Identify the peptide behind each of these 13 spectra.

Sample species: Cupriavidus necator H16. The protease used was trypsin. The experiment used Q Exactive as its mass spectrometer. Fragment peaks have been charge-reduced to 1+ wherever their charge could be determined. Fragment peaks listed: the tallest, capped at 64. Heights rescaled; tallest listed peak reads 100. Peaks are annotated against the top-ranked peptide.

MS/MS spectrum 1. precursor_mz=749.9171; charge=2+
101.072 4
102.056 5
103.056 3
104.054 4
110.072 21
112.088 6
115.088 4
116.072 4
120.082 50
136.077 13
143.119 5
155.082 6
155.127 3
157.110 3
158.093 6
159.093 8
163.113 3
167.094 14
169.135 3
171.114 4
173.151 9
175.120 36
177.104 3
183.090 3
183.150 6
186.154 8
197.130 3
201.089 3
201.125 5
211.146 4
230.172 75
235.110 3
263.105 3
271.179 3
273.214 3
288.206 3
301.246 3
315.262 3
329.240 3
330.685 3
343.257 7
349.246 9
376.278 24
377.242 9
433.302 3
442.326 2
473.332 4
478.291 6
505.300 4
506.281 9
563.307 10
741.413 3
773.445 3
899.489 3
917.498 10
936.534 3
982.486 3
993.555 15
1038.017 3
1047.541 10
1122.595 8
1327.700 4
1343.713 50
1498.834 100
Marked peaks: 175.120 -> y1, 288.206 -> y2, 936.534 -> y8, 993.555 -> y9, 1122.595 -> y10, 377.242 -> b1, 506.281 -> b2, 563.307 -> b3, 773.445 -> b5, 917.498 -> b7, 157.110 -> y1-H2O, 158.093 -> y1-NH3, 271.179 -> y2-NH3, 899.489 -> b7-H2O, 349.246 -> a1, 478.291 -> a2, 741.413 -> p-NH3 2+, 1498.834 -> p, 102.056 -> E immonium, 112.088 -> R-NH3 immonium, 120.082 -> F immonium, 230.172 -> intact tag
Candidate peptides: {"(+229.16)-FEGPLGSFFLR": "99%"}
Mods: a TMT 6/10/11-plex tag on the N-terminus
Precursor error: +0.9 ppm
Backbone bonds with an ion: 7 of 10
Order not shown by the fragments: P4-L5, G6-S7

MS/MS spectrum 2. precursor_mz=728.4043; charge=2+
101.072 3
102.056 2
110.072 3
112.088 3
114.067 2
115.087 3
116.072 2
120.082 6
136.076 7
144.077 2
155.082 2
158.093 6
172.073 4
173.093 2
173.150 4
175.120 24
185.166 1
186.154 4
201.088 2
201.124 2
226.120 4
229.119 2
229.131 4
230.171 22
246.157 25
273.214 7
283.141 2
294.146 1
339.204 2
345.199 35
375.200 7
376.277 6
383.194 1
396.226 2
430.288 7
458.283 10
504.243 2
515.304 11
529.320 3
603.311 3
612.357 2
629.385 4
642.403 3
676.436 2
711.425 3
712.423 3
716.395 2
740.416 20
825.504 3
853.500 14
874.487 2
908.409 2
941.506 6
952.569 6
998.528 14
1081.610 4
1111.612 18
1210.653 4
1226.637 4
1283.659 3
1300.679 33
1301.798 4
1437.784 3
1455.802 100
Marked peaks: 175.120 -> y1, 246.157 -> y2, 375.200 -> y3, 504.243 -> y4, 603.311 -> y5, 716.395 -> y6, 941.506 -> y8, 998.528 -> y9, 1111.612 -> y10, 345.199 -> b1, 458.283 -> b2, 515.304 -> b3, 612.357 -> b4, 740.416 -> b5, 853.500 -> b6, 952.569 -> b7, 1081.610 -> b8, 1210.653 -> b9, 158.093 -> y1-NH3, 229.131 -> y2-NH3, 430.288 -> a2, 712.423 -> a5, 825.504 -> a6, 1455.802 -> p, 155.082 -> int. GP, 173.093 -> int. EA-CO, 201.088 -> int. EA, 201.124 -> int. VE-CO, 226.120 -> int. PQ, 229.119 -> int. VE, 283.141 -> int. GPQ, 339.204 -> int. PQL, 396.226 -> int. IGPQ, 101.072 -> Q immonium, 102.056 -> E immonium, 112.088 -> R-NH3 immonium, 230.171 -> intact tag
Candidate peptides: {"(+229.16)-DIGPQLVEEAR": "99%"}
Mods: a TMT 6/10/11-plex tag on the N-terminus
Precursor error: +0.6 ppm
Backbone bonds with an ion: 10 of 10
Order not shown by the fragments: none

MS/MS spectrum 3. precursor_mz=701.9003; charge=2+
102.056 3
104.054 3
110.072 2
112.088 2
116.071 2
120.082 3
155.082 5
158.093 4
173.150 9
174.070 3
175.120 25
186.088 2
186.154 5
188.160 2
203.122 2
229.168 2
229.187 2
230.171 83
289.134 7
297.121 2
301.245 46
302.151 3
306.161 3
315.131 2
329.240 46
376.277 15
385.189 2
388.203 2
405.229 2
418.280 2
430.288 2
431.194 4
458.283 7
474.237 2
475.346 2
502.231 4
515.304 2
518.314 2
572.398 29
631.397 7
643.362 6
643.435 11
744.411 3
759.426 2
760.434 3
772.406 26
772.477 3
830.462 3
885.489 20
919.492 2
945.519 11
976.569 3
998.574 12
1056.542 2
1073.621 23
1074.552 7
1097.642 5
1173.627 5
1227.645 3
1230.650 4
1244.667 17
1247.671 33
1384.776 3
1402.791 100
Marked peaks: 175.120 -> y1, 306.161 -> y2, 405.229 -> y3, 518.314 -> y4, 631.397 -> y5, 760.434 -> y6, 945.519 -> y8, 329.240 -> b1, 458.283 -> b2, 515.304 -> b3, 643.362 -> b4, 772.406 -> b5, 885.489 -> b6, 998.574 -> b7, 1097.642 -> b8, 158.093 -> y1-NH3, 289.134 -> y2-NH3, 388.203 -> y3-NH3, 301.245 -> a1, 430.288 -> a2, 744.411 -> a5, 1402.791 -> p, 297.121 -> int. EGQ-H2O, 315.131 -> int. EGQ, 102.056 -> E immonium, 104.054 -> M immonium, 112.088 -> R-NH3 immonium, 230.171 -> intact tag
Candidate peptides: {"(+229.16)-VEGQELLVMR": "99%"}
Mods: a TMT 6/10/11-plex tag on the N-terminus
Precursor error: +0.5 ppm
Backbone bonds with an ion: 9 of 9
Order not shown by the fragments: none

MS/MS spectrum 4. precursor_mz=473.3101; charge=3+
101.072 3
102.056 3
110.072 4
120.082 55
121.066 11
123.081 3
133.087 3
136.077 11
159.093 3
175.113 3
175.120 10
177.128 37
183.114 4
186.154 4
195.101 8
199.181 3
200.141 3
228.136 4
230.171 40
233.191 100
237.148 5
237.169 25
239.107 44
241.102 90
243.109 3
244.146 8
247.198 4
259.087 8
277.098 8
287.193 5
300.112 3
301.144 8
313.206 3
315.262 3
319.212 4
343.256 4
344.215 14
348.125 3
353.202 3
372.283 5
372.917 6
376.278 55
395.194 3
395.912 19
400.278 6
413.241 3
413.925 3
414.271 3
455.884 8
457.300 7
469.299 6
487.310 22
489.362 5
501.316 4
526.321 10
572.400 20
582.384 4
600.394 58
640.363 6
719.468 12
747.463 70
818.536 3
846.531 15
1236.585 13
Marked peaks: 376.278 -> y1, 237.169 -> y2 2+, 572.400 -> y3, 818.536 -> y5, 287.193 -> b1, 400.278 -> b2, 487.310 -> b3, 600.394 -> b4, 747.463 -> b5, 846.531 -> b6, 501.316 -> y7-NH3 2+, 469.299 -> b3-H2O, 582.384 -> b4-H2O, 372.283 -> a2, 719.468 -> a5, 120.082 -> F immonium, 230.171 -> intact tag
Candidate peptides: {"(+229.16)-GISLFVVPK(+229.16)": "99%"}
Mods: a TMT 6/10/11-plex tag on the N-terminus and a TMT 6/10/11-plex tag on K9
Precursor error: -1.8 ppm
Backbone bonds with an ion: 8 of 8
Order not shown by the fragments: none

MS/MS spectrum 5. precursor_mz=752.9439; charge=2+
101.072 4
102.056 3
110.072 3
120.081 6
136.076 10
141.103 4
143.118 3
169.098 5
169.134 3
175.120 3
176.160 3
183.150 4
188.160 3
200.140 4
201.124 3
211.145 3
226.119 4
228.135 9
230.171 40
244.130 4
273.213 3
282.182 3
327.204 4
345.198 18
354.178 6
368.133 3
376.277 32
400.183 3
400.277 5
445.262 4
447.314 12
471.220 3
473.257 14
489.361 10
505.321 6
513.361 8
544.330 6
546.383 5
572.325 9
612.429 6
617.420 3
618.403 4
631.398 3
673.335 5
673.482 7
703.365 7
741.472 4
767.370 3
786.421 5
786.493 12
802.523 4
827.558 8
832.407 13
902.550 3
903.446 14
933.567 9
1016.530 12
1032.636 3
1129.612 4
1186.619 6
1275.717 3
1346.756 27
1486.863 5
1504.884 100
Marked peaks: 376.277 -> y1, 489.361 -> y2, 673.482 -> y4, 802.523 -> y5, 933.567 -> y6, 1032.636 -> y7, 345.198 -> b1, 473.257 -> b2, 572.325 -> b3, 703.365 -> b4, 832.407 -> b5, 903.446 -> b6, 1016.530 -> b7, 1129.612 -> b8, 445.262 -> a2, 544.330 -> a3, 1504.884 -> p, 101.072 -> Q immonium, 102.056 -> E immonium, 230.171 -> intact tag
Candidate peptides: {"(+229.16)-DQVMEALLK(+229.16)": "99%"}
Mods: a TMT 6/10/11-plex tag on the N-terminus and a TMT 6/10/11-plex tag on K9
Precursor error: -0.3 ppm
Backbone bonds with an ion: 8 of 8
Order not shown by the fragments: none

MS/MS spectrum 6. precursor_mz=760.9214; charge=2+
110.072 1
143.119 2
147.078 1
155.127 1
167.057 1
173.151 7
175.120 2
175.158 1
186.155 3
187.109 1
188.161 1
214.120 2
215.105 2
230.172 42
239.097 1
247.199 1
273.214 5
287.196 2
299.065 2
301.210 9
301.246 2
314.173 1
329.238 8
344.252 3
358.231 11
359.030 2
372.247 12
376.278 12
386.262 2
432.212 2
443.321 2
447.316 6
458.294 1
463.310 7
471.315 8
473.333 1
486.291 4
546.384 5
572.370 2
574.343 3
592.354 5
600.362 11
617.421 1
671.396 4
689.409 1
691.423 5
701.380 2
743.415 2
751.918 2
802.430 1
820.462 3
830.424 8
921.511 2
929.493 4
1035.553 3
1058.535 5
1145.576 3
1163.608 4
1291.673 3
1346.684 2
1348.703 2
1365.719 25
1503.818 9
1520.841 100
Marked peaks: 376.278 -> y1, 463.310 -> y2, 592.354 -> y3, 691.423 -> y4, 820.462 -> y5, 921.511 -> y6, 1035.553 -> y7, 1163.608 -> y8, 358.231 -> b1, 486.291 -> b2, 701.380 -> b4, 830.424 -> b5, 929.493 -> b6, 1058.535 -> b7, 1145.576 -> b8, 574.343 -> y3-H2O, 458.294 -> a2, 802.430 -> a5, 751.918 -> p-H2O 2+, 1520.841 -> p, 230.172 -> intact tag
Candidate peptides: {"(+229.16)-QQNTEVESK(+229.16)": "99%"}
Mods: a TMT 6/10/11-plex tag on the N-terminus and a TMT 6/10/11-plex tag on K9
Precursor error: +2.3 ppm
Backbone bonds with an ion: 8 of 8
Order not shown by the fragments: none

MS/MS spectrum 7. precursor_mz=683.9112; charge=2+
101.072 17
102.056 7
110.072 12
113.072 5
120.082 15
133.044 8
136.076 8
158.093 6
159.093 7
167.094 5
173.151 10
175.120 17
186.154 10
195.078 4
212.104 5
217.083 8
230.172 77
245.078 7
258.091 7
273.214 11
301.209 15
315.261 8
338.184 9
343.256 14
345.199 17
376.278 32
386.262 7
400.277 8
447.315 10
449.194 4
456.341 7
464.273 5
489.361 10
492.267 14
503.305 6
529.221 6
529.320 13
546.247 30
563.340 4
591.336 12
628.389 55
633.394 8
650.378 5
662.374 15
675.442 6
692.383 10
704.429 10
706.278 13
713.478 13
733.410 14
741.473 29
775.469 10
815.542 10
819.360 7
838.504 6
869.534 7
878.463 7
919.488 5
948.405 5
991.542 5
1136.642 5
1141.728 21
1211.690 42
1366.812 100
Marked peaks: 376.278 -> y1, 489.361 -> y2, 675.442 -> y3, 838.504 -> y4, 301.209 -> b1, 400.277 -> b2, 529.320 -> b3, 692.383 -> b4, 878.463 -> b5, 991.542 -> b6, 273.214 -> a1, 1366.812 -> p, 102.056 -> E immonium, 136.076 -> Y immonium, 159.093 -> W immonium, 230.172 -> intact tag
Candidate peptides: {"(+229.16)-AVEYWLK(+229.16)": "99%"}
Mods: a TMT 6/10/11-plex tag on the N-terminus and a TMT 6/10/11-plex tag on K7
Precursor error: +1.2 ppm
Backbone bonds with an ion: 6 of 6
Order not shown by the fragments: none

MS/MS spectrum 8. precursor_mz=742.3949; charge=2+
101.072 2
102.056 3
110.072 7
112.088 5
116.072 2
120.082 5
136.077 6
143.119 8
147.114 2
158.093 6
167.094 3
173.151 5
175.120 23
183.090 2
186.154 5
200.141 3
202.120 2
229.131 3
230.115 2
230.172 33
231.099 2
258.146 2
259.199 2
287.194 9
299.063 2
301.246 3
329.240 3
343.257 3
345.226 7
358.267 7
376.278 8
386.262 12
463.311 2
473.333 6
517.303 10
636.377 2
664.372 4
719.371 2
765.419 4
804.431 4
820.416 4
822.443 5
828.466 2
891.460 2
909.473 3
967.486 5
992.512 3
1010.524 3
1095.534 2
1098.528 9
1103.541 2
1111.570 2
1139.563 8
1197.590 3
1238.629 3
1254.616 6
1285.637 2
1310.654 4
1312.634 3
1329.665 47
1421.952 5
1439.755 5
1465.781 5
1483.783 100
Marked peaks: 175.120 -> y1, 345.226 -> y3, 719.371 -> y7, 820.416 -> y8, 967.486 -> y9, 1098.528 -> y10, 1197.590 -> y11, 287.194 -> b1, 386.262 -> b2, 517.303 -> b3, 664.372 -> b4, 765.419 -> b5, 822.443 -> b6, 909.473 -> b7, 1010.524 -> b8, 1139.563 -> b9, 1238.629 -> b10, 158.093 -> y1-NH3, 229.131 -> y2-NH3, 804.431 -> b6-H2O, 891.460 -> b7-H2O, 992.512 -> b8-H2O, 259.199 -> a1, 358.267 -> a2, 636.377 -> a4, 1111.570 -> a9, 1483.783 -> p, 102.056 -> E immonium, 112.088 -> R-NH3 immonium, 120.082 -> F immonium, 230.172 -> intact tag
Candidate peptides: {"(+229.16)-GVMFTGSTEVAR": "99%"}
Mods: a TMT 6/10/11-plex tag on the N-terminus
Precursor error: +3.3 ppm
Backbone bonds with an ion: 11 of 11
Order not shown by the fragments: none

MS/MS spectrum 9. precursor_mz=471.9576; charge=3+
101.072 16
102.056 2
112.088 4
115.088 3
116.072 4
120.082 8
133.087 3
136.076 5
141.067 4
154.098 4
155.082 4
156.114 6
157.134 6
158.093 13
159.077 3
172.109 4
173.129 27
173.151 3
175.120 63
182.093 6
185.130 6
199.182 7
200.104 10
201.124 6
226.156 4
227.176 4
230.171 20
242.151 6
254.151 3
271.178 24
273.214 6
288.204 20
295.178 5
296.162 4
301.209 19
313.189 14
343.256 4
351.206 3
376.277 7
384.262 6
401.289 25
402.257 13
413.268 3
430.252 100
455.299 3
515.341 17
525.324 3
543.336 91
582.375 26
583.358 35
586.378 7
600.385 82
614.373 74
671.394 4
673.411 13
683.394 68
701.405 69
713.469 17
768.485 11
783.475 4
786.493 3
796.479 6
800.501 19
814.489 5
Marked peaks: 175.120 -> y1, 288.204 -> y2, 401.289 -> y3, 600.385 -> y5, 713.469 -> y6, 800.501 -> y7, 301.209 -> b1, 430.252 -> b2, 543.336 -> b3, 614.373 -> b4, 701.405 -> b5, 814.489 -> b6, 158.093 -> y1-NH3, 271.178 -> y2-NH3, 384.262 -> y3-NH3, 455.299 -> y4-NH3, 583.358 -> y5-NH3, 783.475 -> y7-NH3, 525.324 -> b3-H2O, 683.394 -> b5-H2O, 796.479 -> b6-H2O, 273.214 -> a1, 402.257 -> a2, 515.341 -> a3, 586.378 -> a4, 673.411 -> a5, 786.493 -> a6, 141.067 -> int. AS-H2O, 157.134 -> int. LA-CO, 159.077 -> int. AS, 172.109 -> int. QA-CO, 173.129 -> int. SL-CO, 185.130 -> int. LA, 199.182 -> int. LL-CO, 200.104 -> int. QA, 201.124 -> int. SL, 227.176 -> int. LL, 242.151 -> int. LQ, 313.189 -> int. LQA, 101.072 -> Q immonium, 102.056 -> E immonium, 112.088 -> R-NH3 immonium, 230.171 -> intact tag
Candidate peptides: {"(+229.16)-AELASLQALLR": "99%"}
Mods: a TMT 6/10/11-plex tag on the N-terminus
Precursor error: -3.1 ppm
Backbone bonds with an ion: 9 of 10
Order not shown by the fragments: Q7-A8

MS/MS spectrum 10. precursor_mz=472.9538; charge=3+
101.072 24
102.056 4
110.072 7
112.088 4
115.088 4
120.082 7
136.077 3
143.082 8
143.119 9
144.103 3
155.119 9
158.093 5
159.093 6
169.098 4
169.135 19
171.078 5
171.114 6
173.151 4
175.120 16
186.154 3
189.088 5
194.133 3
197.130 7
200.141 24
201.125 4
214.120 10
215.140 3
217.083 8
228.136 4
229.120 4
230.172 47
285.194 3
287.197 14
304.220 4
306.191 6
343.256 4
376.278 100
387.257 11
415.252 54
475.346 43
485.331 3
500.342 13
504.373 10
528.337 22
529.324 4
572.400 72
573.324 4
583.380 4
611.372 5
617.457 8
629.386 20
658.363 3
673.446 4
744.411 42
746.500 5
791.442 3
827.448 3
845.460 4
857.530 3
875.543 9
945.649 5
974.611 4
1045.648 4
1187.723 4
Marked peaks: 376.278 -> y1, 475.346 -> y2, 572.400 -> y3, 673.446 -> y4, 415.252 -> b2, 528.337 -> b3, 629.386 -> b4, 744.411 -> b5, 845.460 -> b6, 611.372 -> b4-H2O, 827.448 -> b6-H2O, 387.257 -> a2, 500.342 -> a3, 169.135 -> int. PV-CO, 189.088 -> int. TD-CO, 197.130 -> int. PV, 215.140 -> int. LT, 217.083 -> int. TD, 101.072 -> Q immonium, 230.172 -> intact tag
Candidate peptides: {"(+229.16)-GQLTDTPVK(+229.16)": "99%"}
Mods: a TMT 6/10/11-plex tag on the N-terminus and a TMT 6/10/11-plex tag on K9
Precursor error: +0.4 ppm
Backbone bonds with an ion: 7 of 8
Order not shown by the fragments: G1-Q2

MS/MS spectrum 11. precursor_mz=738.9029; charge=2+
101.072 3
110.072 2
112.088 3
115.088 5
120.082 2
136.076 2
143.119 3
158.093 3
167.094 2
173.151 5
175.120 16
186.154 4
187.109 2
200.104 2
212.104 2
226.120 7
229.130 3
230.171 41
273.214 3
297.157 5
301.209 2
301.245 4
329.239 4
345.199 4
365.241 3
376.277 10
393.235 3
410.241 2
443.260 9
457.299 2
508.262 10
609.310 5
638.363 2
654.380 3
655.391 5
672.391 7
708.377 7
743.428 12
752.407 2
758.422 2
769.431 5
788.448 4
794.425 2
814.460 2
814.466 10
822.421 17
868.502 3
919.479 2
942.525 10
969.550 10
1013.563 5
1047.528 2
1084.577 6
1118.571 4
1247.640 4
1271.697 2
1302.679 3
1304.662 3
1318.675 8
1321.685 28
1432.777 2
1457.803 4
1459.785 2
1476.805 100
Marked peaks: 175.120 -> y1, 655.391 -> y6, 769.431 -> y7, 868.502 -> y8, 969.550 -> y9, 1084.577 -> y10, 393.235 -> b1, 508.262 -> b2, 609.310 -> b3, 708.377 -> b4, 822.421 -> b5, 919.479 -> b6, 1047.528 -> b7, 1118.571 -> b8, 1302.679 -> b10, 158.093 -> y1-NH3, 229.130 -> y2-NH3, 638.363 -> y6-NH3, 752.407 -> y7-NH3, 365.241 -> a1, 794.425 -> a5, 1476.805 -> p, 297.157 -> int. PQA, 410.241 -> int. PQAL, 101.072 -> Q immonium, 112.088 -> R-NH3 immonium, 136.076 -> Y immonium, 230.171 -> intact tag
Candidate peptides: {"(+229.16)-YDTVNPQALAR": "99%"}
Mods: a TMT 6/10/11-plex tag on the N-terminus
Precursor error: -1.5 ppm
Backbone bonds with an ion: 9 of 10
Order not shown by the fragments: L9-A10

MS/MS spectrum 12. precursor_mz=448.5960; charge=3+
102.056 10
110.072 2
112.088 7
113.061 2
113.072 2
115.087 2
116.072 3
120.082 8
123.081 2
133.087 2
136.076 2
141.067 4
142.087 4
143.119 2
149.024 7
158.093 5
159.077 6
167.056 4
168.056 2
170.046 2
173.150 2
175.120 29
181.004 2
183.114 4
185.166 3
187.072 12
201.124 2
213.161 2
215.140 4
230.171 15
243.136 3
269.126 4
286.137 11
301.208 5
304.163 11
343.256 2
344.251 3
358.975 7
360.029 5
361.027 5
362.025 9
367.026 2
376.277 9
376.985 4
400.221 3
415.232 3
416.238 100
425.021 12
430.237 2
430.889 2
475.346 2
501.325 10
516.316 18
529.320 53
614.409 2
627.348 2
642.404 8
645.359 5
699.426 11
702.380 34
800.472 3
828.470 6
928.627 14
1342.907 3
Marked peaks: 175.120 -> y1, 304.163 -> y2, 516.316 -> y4, 645.359 -> y5, 702.380 -> y6, 301.208 -> b1, 416.238 -> b2, 529.320 -> b3, 642.404 -> b4, 699.426 -> b5, 828.470 -> b6, 158.093 -> y1-NH3, 400.221 -> y3-NH3, 627.348 -> y5-H2O, 501.325 -> a3, 614.409 -> a4, 800.472 -> a6, 159.077 -> int. GE-CO, 185.166 -> int. VL-CO, 187.072 -> int. GE, 213.161 -> int. VL, 215.140 -> int. LE-CO, 243.136 -> int. LE, 102.056 -> E immonium, 112.088 -> R-NH3 immonium, 230.171 -> intact tag
Candidate peptides: {"(+229.16)-ADLLGEVLER": "99%"}
Mods: a TMT 6/10/11-plex tag on the N-terminus
Precursor error: +0.2 ppm
Backbone bonds with an ion: 8 of 9
Order not shown by the fragments: V7-L8

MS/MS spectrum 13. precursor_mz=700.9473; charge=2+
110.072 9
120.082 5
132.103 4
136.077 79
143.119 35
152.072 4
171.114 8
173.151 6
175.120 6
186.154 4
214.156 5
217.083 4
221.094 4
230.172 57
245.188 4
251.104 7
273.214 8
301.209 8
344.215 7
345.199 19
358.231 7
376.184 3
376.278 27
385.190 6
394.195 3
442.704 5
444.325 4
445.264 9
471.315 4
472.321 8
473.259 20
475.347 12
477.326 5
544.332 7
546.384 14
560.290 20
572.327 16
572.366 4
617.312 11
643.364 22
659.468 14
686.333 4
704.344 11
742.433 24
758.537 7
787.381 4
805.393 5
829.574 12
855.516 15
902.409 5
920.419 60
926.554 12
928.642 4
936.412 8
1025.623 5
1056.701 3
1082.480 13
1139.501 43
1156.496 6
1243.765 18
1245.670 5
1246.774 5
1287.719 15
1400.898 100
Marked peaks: 376.278 -> y1, 475.347 -> y2, 546.384 -> y3, 659.468 -> y4, 758.537 -> y5, 829.574 -> y6, 928.642 -> y7, 1056.701 -> y8, 345.199 -> b1, 473.259 -> b2, 572.327 -> b3, 643.364 -> b4, 742.433 -> b5, 855.516 -> b6, 926.554 -> b7, 1025.623 -> b8, 445.264 -> a2, 544.332 -> a3, 1400.898 -> p, 230.172 -> intact tag
Candidate peptides: {"(+229.16)-DQVAVLAVK(+229.16)": "99%"}
Mods: a TMT 6/10/11-plex tag on the N-terminus and a TMT 6/10/11-plex tag on K9
Precursor error: -0.3 ppm
Backbone bonds with an ion: 8 of 8
Order not shown by the fragments: none